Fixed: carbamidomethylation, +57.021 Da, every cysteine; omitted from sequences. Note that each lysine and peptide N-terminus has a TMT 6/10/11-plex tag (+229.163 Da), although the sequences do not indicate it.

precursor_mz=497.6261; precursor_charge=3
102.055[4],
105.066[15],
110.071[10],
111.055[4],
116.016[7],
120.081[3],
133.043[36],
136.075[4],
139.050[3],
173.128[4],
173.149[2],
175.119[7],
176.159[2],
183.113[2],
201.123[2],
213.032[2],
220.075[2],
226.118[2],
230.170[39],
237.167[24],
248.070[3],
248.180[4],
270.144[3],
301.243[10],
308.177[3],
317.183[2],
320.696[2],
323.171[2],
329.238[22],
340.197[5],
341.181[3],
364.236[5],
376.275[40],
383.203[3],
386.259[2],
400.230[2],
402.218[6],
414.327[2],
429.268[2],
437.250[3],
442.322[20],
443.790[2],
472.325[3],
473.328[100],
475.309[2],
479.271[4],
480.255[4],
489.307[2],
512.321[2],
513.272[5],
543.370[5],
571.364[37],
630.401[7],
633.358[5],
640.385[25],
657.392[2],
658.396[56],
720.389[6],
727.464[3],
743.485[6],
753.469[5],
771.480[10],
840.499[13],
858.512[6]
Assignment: VLESLSCPK
Est. probability: 99%
Other possibilities: none found
Elemental formula: C60[13C]8H117N13[15N]2O19S
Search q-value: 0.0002
Protein: GDH/6PGL endoplasmic bifunctional protein (H6pd, Q8CFX1)
Position in protein: 77-85
Taxon: Mus musculus
Matched peaks: 102.055 = immonium E | 133.043 = immonium C(cam) | 173.128 = internal SL-CO | 183.113 = internal SL-H2O | 201.123 = internal SL | 220.075 = internal SC-CO | 230.170 = cleaved tag | 237.167 = y2^2+ | 248.070 = internal SC | 301.243 = a1 | 317.183 = y3^2+ | 329.238 = b1 | 376.275 = y1 | 414.327 = a2 | 442.322 = b2 | 473.328 = y2 | 543.370 = a3 | 571.364 = b3 | 630.401 = a4 | 633.358 = y3 | 640.385 = b4-H2O | 658.396 = b4 | 720.389 = y4 | 743.485 = a5 | 753.469 = b5-H2O | 771.480 = b5 | 840.499 = b6-H2O | 858.512 = b6

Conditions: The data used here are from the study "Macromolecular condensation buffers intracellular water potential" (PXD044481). In terms of species, the sample is from Mus musculus. The sample: material: primary lung fibroblasts; tmt channels: control, hypoosmotic, hyperosmotic, low temperature, high temperature (duplicates) mixed in one run. enzyme=trypsin. Note that the data were acquired on Q Exactive with HCD fragmentation.